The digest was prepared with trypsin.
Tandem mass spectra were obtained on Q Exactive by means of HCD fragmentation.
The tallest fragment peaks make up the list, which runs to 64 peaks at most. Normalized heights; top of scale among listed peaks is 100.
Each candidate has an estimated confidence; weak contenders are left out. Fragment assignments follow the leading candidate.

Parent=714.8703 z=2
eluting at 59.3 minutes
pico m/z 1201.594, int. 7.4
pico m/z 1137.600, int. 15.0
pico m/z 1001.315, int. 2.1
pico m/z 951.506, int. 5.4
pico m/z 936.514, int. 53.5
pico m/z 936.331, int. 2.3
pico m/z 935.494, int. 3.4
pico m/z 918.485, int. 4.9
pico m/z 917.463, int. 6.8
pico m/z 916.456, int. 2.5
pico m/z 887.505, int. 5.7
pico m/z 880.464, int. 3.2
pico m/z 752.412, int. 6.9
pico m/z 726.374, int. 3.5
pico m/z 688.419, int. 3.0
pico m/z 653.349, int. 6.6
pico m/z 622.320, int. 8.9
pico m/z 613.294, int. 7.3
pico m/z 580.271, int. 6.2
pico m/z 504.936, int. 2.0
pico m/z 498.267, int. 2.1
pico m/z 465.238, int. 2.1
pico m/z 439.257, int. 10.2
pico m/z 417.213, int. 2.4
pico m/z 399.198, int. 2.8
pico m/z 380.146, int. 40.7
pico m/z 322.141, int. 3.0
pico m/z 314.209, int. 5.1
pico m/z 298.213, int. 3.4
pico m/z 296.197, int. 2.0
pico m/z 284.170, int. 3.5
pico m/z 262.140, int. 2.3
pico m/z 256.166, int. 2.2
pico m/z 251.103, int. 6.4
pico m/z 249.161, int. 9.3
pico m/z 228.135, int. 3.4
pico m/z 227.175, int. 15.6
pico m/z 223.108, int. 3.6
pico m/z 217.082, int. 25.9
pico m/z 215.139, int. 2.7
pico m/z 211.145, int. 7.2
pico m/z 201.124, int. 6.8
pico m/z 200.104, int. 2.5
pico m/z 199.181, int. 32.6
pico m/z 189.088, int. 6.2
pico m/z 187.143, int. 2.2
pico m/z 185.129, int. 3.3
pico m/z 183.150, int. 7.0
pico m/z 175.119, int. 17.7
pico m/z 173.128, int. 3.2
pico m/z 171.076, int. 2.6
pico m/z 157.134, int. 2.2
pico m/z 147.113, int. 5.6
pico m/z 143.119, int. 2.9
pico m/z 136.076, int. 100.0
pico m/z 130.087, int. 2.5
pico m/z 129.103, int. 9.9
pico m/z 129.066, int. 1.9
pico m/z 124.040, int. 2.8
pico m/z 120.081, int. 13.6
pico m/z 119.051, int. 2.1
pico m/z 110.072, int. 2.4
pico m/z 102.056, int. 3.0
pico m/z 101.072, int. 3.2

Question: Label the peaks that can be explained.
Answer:
- imm E, 102.056
- imm Y, 136.076
- int. IP-CO, 183.150
- a2+, 189.088
- int. LL-CO, 199.181
- int. IP, 211.145
- b2+, 217.082
- int. LL, 227.175
- y2+, 284.170
- b3+, 380.146
- y3+, 399.198
- int. PLLD, 439.257
- y4+, 498.267
- y5+, 613.294
- int. PLLDVD, 653.349
- y6+, 726.374
- y8+, 936.514

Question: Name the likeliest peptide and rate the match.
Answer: TDYIPLLDVDEK(+8.01) (very strong, 99%)

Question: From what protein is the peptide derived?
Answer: Microtubule-associated protein 4 (MAP4, P27816, Homo sapiens), residues 45 to 56.

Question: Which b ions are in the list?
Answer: b2 and b3.

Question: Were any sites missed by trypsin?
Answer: None.